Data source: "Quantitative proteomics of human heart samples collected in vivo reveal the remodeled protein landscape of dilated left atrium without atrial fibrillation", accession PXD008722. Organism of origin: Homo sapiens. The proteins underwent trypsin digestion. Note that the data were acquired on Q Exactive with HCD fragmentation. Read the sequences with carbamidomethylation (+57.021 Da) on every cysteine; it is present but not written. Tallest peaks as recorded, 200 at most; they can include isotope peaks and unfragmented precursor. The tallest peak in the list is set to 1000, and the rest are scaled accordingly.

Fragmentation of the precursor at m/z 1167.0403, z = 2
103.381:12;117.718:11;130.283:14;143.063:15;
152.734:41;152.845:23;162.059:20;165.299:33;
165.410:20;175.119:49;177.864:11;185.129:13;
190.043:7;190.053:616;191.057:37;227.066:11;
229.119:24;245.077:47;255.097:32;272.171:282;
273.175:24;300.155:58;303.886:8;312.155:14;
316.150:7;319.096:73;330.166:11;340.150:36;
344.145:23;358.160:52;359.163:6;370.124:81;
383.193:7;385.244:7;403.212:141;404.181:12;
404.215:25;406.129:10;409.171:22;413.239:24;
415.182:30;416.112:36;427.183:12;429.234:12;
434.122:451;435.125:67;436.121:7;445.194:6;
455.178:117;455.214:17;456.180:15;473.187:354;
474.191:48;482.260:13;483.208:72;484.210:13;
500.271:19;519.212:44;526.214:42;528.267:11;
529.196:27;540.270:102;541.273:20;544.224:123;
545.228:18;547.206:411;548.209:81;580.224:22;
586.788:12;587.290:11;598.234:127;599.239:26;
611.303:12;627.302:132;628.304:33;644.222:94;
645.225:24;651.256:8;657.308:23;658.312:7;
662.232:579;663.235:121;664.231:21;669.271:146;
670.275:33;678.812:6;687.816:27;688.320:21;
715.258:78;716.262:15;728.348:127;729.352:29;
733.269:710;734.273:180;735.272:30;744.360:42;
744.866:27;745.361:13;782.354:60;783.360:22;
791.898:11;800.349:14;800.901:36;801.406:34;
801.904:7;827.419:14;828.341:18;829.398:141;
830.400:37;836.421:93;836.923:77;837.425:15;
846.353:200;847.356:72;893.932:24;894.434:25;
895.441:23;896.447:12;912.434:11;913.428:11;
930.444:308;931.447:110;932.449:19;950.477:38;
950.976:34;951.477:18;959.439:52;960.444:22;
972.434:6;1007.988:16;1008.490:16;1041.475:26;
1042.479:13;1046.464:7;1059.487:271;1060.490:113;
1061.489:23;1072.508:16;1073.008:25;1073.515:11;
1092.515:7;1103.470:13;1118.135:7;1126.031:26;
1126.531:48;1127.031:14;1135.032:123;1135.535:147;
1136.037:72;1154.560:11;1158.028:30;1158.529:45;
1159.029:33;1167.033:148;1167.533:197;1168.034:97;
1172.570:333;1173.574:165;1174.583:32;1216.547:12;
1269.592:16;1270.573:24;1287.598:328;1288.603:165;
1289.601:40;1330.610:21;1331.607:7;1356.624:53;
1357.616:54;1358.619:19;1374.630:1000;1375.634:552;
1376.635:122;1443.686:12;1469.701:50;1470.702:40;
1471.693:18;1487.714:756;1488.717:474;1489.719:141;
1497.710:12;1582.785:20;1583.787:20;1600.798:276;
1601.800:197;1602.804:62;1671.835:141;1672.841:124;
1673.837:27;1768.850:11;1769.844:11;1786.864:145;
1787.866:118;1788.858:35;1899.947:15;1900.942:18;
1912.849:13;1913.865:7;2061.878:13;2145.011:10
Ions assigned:
162.059,a1
175.119,y1
185.129,internal AL
190.053,b1
191.057,b1 isotope
227.066,internal ED-18
229.119,internal DL
245.077,internal ED
255.097,b2-64
272.171,y2
273.175,y2 isotope
300.155,internal LDA
316.150,internal LSD
319.096,b2
340.150,internal EDL-18
344.145,internal DLD
358.160,internal EDL
359.163,internal EDL isotope
370.124,b3-64
385.244,internal ALLS
403.212,y3
404.215,y3 isotope
406.129,a3
413.239,internal LDAL
415.182,internal DLDA
416.112,b3-18
429.234,internal LLSD
434.122,b3
435.125,b3 isotope
445.194,internal SDLE
473.187,internal EDLD
474.191,internal EDLD isotope
483.208,b4-64
484.210,b4-64 isotope
519.212,a4
529.196,b4-18
540.270,y4
541.273,y4 isotope
547.206,b4
548.209,b4 isotope
586.788,y10^2
587.290,y10^2 isotope
598.234,b5-64
599.239,b5-64 isotope
627.302,y5
628.304,y5 isotope
644.222,b5-18
645.225,b5-18 isotope
662.232,b5
663.235,b5 isotope
669.271,b6-64
670.275,b6-64 isotope
678.812,y12-18^2
687.816,y12^2
688.320,y12^2 isotope
715.258,b6-18
716.262,b6-18 isotope
728.348,y6
729.352,y6 isotope
733.269,b6
734.273,b6 isotope
735.272,b6 2nd isotope
744.360,y13^2
744.866,y13^2 isotope
745.361,y13^2 2nd isotope
782.354,b7-64
783.360,b7-64 isotope
791.898,y14-18^2
800.901,y14^2
801.406,y14^2 isotope
801.904,y14^2 2nd isotope
827.419,y15-18^2
828.341,b7-18
829.398,y7
830.400,y7 isotope
836.421,y15^2
836.923,y15^2 isotope
837.425,y15^2 2nd isotope
846.353,b7
847.356,b7 isotope
893.932,y16^2
894.434,y16^2 isotope
895.441,b8-64
896.447,b8-64 isotope
912.434,y8-18
930.444,y8
931.447,a8
932.449,a8 isotope
950.477,y17^2
950.976,y17^2 isotope
951.477,y17^2 2nd isotope
959.439,b8
960.444,b8 isotope
1007.988,y18^2
1008.490,y18^2 isotope
1041.475,y9-18
1042.479,y9-18 isotope
1046.464,b9
1059.487,y9
1060.490,y9 isotope
1061.489,y9 2nd isotope
1072.508,y19^2
1073.008,y19^2 isotope
1073.515,y19^2 2nd isotope
1135.032,prec-64^2
1135.535,prec-64^2 isotope
1136.037,prec-64^2 2nd isotope
1154.560,y10-18
1158.028,prec-18^2
1158.529,prec-18^2 isotope
1159.029,prec-18^2 2nd isotope
1167.033,prec^2
1167.533,prec^2 isotope
1168.034,prec^2 2nd isotope
1172.570,y10
1173.574,y10 isotope
1174.583,y10 2nd isotope
1269.592,y11-18
1270.573,y11-17
1287.598,y11
1288.603,y11 isotope
1289.601,y11 2nd isotope
1356.624,y12-18
1357.616,y12-18 isotope
1358.619,y12-18 2nd isotope
1374.630,y12
1375.634,y12 isotope
1376.635,y12 2nd isotope
1469.701,y13-18
1470.702,y13-18 isotope
1471.693,y13-18 2nd isotope
1487.714,y13
1488.717,y13 isotope
1489.719,y13 2nd isotope
1582.785,y14-18
1583.787,y14-18 isotope
1600.798,y14
1601.800,y14 isotope
1602.804,y14 2nd isotope
1671.835,y15
1672.841,y15 isotope
1673.837,y15 2nd isotope
1768.850,y16-18
1769.844,y16-18 isotope
1786.864,y16
1787.866,y16 isotope
1788.858,y16 2nd isotope
1899.947,y17
1900.942,y17 isotope
1912.849,b17-18
1913.865,b17-18 isotope
2061.878,b18
Suggested sequence: (+42.01)-M(+15.99)EDLDALLSDLETTTSHMPR
Estimated probability: 99%
PTMs: acetylation on the N-terminus and oxidation on M1; Elemental formula: C96H157N25O38S2; Calculated mass: 2332.0563 Da; Bond coverage: 19 of 19; Observed mass: 2332.066 Da; Order taken from the database: none